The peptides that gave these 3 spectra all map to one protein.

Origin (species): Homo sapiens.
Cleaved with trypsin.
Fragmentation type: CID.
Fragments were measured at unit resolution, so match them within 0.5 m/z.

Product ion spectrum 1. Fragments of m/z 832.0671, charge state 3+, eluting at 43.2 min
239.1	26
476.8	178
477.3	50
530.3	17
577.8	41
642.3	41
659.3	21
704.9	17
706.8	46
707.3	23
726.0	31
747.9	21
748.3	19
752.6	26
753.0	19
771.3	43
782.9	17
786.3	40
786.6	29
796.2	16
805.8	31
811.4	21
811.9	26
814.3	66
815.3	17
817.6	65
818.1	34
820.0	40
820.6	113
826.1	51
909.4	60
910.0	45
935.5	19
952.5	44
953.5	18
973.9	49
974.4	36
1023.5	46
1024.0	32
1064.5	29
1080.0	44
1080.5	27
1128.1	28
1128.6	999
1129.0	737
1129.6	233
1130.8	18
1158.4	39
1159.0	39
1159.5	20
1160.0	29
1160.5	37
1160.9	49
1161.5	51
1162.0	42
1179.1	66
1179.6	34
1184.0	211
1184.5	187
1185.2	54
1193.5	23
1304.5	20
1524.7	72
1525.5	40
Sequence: HTPLVEFEEEESDK[TMTpro]RESE (0.99)
Peak assignments:
239.1	26	b2
476.8	178	y5++
477.3	50	?
530.3	17	?
577.8	41	y7++
642.3	41	y8++
659.3	21	?
704.9	17	?
706.8	46	y9++
707.3	23	?
726.0	31	?
747.9	21	?
748.3	19	?
752.6	26	?
753.0	19	?
771.3	43	y10++
782.9	17	?
786.3	40	?
786.6	29	?
796.2	16	?
805.8	31	?
811.4	21	?
811.9	26	?
814.3	66	?
815.3	17	?
817.6	65	?
818.1	34	?
820.0	40	?
820.6	113	?
826.1	51	?
909.4	60	y12++
910.0	45	?
935.5	19	?
952.5	44	y5
953.5	18	?
973.9	49	y13++
974.4	36	?
1023.5	46	y14++
1024.0	32	?
1064.5	29	b9-H2O
1080.0	44	y15++
1080.5	27	?
1128.1	28	?
1128.6	999	y16++
1129.0	737	?
1129.6	233	?
1130.8	18	?
1158.4	39	?
1159.0	39	?
1159.5	20	?
1160.0	29	?
1160.5	37	?
1160.9	49	?
1161.5	51	?
1162.0	42	?
1179.1	66	y17++
1179.6	34	?
1184.0	211	?
1184.5	187	?
1185.2	54	?
1193.5	23	b10-H2O
1304.5	20	?
1524.7	72	?
1525.5	40	?

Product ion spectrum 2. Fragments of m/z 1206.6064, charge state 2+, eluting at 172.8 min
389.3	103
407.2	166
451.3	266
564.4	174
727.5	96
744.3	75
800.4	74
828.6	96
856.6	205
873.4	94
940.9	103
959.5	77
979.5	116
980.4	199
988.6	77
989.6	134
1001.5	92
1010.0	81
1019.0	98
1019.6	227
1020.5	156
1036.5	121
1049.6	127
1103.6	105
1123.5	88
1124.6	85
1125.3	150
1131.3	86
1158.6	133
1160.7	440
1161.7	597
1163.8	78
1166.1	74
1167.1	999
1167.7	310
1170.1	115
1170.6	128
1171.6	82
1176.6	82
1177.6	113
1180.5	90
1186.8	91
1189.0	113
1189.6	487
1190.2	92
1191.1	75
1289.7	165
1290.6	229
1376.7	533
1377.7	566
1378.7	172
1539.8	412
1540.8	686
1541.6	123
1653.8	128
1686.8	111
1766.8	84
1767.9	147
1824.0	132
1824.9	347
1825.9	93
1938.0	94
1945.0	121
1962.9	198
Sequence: TFQVLGNLYSEGDC[Carbamidomethyl]TYLK[TMTpro] (0.99)
Peak assignments:
389.3	103	?
407.2	166	?
451.3	266	y1
564.4	174	y2
727.5	96	y3
744.3	75	?
800.4	74	?
828.6	96	y4
856.6	205	b8-NH3
873.4	94	b8
940.9	103	?
959.5	77	?
979.5	116	?
980.4	199	?
988.6	77	y5
989.6	134	?
1001.5	92	?
1010.0	81	?
1019.0	98	?
1019.6	227	b9-NH3
1020.5	156	b9-NH3 iso1
1036.5	121	b9
1049.6	127	?
1103.6	105	y6
1123.5	88	b10
1124.6	85	?
1125.3	150	?
1131.3	86	?
1158.6	133	?
1160.7	440	y7
1161.7	597	?
1163.8	78	?
1166.1	74	?
1167.1	999	?
1167.7	310	?
1170.1	115	?
1170.6	128	?
1171.6	82	?
1176.6	82	?
1177.6	113	?
1180.5	90	?
1186.8	91	?
1189.0	113	?
1189.6	487	?
1190.2	92	?
1191.1	75	?
1289.7	165	y8
1290.6	229	?
1376.7	533	y9
1377.7	566	y9 iso1
1378.7	172	?
1539.8	412	y10
1540.8	686	?
1541.6	123	?
1653.8	128	?
1686.8	111	?
1766.8	84	y12
1767.9	147	?
1824.0	132	y13
1824.9	347	?
1825.9	93	?
1938.0	94	?
1945.0	121	?
1962.9	198	?

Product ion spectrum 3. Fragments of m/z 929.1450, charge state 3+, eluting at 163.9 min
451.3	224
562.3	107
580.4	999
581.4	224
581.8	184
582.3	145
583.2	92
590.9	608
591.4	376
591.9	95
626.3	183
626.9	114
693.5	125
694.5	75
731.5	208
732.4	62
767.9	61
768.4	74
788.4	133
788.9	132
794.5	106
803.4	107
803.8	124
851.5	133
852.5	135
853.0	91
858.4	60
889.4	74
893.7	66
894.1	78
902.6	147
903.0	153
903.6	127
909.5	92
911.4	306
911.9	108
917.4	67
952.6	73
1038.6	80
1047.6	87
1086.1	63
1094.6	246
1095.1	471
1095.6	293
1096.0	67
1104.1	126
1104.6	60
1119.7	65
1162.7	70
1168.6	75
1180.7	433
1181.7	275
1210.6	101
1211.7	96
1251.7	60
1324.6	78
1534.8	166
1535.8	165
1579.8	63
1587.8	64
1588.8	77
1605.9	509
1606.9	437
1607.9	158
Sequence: YLSSVSSQETQGGPLAPMTGTIEK[TMTpro] (0.99)
Peak assignments:
451.3	224	y1
562.3	107	y2-H2O
580.4	999	y2
581.4	224	y2 iso1
581.8	184	?
582.3	145	?
583.2	92	?
590.9	608	y8++
591.4	376	?
591.9	95	?
626.3	183	?
626.9	114	?
693.5	125	y3
694.5	75	?
731.5	208	y11++
732.4	62	?
767.9	61	b15++
768.4	74	?
788.4	133	y13++
788.9	132	?
794.5	106	y4
803.4	107	?
803.8	124	b16++
851.5	133	y5
852.5	135	b8
853.0	91	?
858.4	60	?
889.4	74	?
893.7	66	?
894.1	78	y15-H2O++
902.6	147	?
903.0	153	y15++
903.6	127	?
909.5	92	?
911.4	306	?
911.9	108	?
917.4	67	b18++
952.6	73	y6
1038.6	80	?
1047.6	87	?
1086.1	63	?
1094.6	246	b22-H2O++
1095.1	471	?
1095.6	293	?
1096.0	67	?
1104.1	126	?
1104.6	60	?
1119.7	65	?
1162.7	70	y8-H2O
1168.6	75	?
1180.7	433	y8
1181.7	275	y8 iso1
1210.6	101	b11
1211.7	96	?
1251.7	60	y9
1324.6	78	b13
1534.8	166	b15
1535.8	165	b15 iso1
1579.8	63	?
1587.8	64	b16-H2O
1588.8	77	b16-NH3
1605.9	509	b16
1606.9	437	b16 iso1
1607.9	158	?

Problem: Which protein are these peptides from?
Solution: Methylcrotonoyl-CoA carboxylase subunit alpha, mitochondrial (MCCC1, Q96RQ3).

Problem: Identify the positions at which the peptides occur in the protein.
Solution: TFQVLGNLYSEGDCTYLK (582-599), YLSSVSSQETQGGPLAPMTGTIEK (636-659), HTPLVEFEEEESDKRESE (708-725).

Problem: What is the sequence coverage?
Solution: A total of 60 of 725 residues (8%).